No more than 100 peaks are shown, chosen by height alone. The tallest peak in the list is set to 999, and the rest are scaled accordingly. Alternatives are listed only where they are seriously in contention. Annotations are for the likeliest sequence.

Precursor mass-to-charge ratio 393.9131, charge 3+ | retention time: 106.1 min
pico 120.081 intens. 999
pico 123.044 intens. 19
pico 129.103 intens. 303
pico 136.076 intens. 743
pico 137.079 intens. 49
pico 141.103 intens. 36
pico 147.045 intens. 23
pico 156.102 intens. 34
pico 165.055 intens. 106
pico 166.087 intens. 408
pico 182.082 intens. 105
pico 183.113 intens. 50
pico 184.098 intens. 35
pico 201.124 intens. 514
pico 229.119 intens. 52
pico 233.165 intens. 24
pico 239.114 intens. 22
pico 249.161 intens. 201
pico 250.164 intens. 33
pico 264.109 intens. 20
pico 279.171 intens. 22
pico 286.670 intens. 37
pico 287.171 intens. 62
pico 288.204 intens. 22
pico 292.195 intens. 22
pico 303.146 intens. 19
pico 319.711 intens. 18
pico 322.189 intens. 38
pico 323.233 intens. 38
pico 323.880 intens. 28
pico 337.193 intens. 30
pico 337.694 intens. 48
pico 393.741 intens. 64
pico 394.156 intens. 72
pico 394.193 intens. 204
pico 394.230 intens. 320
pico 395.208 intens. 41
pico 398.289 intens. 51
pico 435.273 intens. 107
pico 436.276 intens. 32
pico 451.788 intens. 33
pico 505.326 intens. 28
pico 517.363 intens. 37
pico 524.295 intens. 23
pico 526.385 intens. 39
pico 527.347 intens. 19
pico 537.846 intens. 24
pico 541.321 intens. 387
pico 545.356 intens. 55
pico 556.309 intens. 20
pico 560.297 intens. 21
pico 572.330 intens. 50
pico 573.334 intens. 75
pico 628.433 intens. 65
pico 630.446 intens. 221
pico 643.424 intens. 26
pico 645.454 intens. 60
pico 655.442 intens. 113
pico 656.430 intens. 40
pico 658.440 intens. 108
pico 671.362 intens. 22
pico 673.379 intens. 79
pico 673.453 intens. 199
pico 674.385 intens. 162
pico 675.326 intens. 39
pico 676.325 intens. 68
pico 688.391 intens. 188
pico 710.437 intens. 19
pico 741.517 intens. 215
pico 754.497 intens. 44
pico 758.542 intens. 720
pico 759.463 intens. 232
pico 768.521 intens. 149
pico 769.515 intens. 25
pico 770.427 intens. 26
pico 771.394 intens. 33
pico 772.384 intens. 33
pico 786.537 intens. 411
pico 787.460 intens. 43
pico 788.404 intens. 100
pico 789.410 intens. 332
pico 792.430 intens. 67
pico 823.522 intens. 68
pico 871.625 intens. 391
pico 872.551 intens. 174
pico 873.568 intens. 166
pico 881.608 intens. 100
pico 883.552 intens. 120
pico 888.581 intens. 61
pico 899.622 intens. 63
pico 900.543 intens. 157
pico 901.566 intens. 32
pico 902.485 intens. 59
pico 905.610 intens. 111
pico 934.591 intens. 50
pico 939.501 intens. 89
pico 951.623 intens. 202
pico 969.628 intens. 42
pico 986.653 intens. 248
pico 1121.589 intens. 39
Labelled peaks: imm F = 120.081, y1 = 166.087, a2 = 201.124, b2 = 229.119, y2 = 279.171, int KLR = 398.289, int KLRK = 526.385, int LRKF = 545.356, y5 = 710.437, b6 = 754.497, y6 = 823.522, a7 = 873.568, b7-H2O = 883.552, b7 = 901.566, y7-NH3 = 934.591, y7 = 951.623
ID: DLKLRKFIF
P(correct): 99%
PTMs: none | Calculated mass: 1178.7176 Da | Precursor error: -0.1 ppm | Bond coverage: 6 of 8 | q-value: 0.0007 | Protein: Tribbles homolog 2 (TRIB2, Q92519) | Taxon: Homo sapiens | Measured neutral mass: 1178.717 Da | Residues whose order the peaks leave open: D1-L2, R5-K6

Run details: Sample origin: Homo sapiens. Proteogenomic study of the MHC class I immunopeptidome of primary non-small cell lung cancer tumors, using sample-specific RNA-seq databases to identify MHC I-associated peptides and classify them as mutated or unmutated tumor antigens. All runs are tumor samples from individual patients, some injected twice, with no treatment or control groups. Recorded for this sample: material: lung tumor tissue; clinical group: non-small cell lung carcinoma; extract: MHC class I immunoprecipitation (W6/32), eluted peptides. Undigested sample; no protease applied. MS used: orbitrap.